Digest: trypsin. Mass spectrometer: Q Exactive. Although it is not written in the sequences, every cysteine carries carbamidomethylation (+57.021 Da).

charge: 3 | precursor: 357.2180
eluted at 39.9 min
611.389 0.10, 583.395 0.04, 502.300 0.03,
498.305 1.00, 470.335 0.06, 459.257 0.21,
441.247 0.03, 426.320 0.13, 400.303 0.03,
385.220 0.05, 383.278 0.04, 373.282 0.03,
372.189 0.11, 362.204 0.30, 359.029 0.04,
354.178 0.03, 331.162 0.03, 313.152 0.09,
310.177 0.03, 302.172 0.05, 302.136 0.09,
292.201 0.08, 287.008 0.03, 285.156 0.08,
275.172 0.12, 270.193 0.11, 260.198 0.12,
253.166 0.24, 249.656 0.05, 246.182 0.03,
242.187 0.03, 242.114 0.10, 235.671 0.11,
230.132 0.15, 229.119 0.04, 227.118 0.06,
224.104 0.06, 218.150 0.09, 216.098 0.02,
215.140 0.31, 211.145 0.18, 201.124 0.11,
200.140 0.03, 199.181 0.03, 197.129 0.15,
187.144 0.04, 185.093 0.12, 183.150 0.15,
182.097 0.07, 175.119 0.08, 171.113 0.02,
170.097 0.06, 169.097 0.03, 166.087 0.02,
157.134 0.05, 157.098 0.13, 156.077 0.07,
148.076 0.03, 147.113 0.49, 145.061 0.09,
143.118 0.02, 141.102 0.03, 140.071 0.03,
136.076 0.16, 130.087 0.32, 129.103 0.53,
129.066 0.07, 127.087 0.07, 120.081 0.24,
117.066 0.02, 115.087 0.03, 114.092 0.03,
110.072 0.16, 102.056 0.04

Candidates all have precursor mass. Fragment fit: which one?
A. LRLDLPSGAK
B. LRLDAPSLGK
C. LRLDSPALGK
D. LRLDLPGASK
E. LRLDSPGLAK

A (LRLDLPSGAK).

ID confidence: almost certain, 99%
Peak assignments:
117.066 internal-SG-CO
127.087 b2-NH3^2
129.066 internal-GA
129.103 y1-H2O
130.087 y1-NH3
145.061 internal-SG
147.113 y1
157.098 internal-PS-CO
183.150 internal-LP-CO
185.093 internal-PS
200.140 y2-H2O
201.124 y2-NH3
211.145 internal-LP
216.098 internal-SGA
218.150 y2
224.104 internal-PSG-H2O
229.119 internal-LD
230.132 y5^2
242.114 internal-PSG
249.656 b4^2
253.166 b2-NH3
270.193 b2
275.172 y3
313.152 internal-PSGA
362.204 y4
383.278 b3
385.220 internal-RLD
441.247 y5-H2O
459.257 y5
498.305 b4
583.395 a5
611.389 b5